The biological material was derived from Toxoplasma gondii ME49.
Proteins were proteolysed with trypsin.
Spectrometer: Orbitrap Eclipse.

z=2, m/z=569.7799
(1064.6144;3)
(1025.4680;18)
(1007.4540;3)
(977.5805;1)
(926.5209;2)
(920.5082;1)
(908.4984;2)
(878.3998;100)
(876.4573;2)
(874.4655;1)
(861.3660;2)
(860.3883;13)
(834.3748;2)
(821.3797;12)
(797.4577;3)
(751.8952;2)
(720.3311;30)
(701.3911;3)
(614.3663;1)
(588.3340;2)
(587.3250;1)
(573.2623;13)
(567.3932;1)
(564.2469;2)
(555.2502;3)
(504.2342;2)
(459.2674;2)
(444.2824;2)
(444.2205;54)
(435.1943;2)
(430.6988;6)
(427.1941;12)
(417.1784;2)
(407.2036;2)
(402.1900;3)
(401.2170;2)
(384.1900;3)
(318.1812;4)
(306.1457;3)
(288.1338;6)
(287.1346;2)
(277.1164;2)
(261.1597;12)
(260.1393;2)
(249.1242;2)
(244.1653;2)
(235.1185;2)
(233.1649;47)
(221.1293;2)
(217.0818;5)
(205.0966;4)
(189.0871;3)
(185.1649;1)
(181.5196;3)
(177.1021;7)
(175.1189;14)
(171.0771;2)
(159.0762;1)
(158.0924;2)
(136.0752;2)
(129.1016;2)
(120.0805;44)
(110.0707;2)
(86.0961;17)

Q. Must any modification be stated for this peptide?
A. The answer is no.

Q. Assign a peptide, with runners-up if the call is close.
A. LFGTFEPGDR, probability 0.99

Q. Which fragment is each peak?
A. 86.0961 immonium L/I, 120.0805 immonium F, 158.0924 y1-NH3, 159.0762 int(GT), 175.1189 y1, 177.1021 int(FG-CO), 205.0966 int(FG), 221.1293 int(TF-CO), 233.1649 a2, 249.1242 int(TF), 261.1597 b2, 277.1164 int(FE), 287.1346 y5 2+, 288.1338 int(FGT-H2O), 306.1457 int(FGT), 318.1812 b3, 401.2170 b4-H2O, 402.1900 y7-H2O 2+, 427.1941 y4-NH3, 430.6988 y8-H2O 2+, 444.2205 y4, 504.2342 y9-H2O 2+, 555.2502 y5-H2O, 573.2623 y5, 720.3311 y6, 821.3797 y7, 860.3883 y8-H2O, 861.3660 y8-NH3, 878.3998 y8, 1007.4540 y9-H2O, 1025.4680 y9

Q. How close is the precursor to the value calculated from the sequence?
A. Calc. m/z 569.7800, error -0.2 ppm.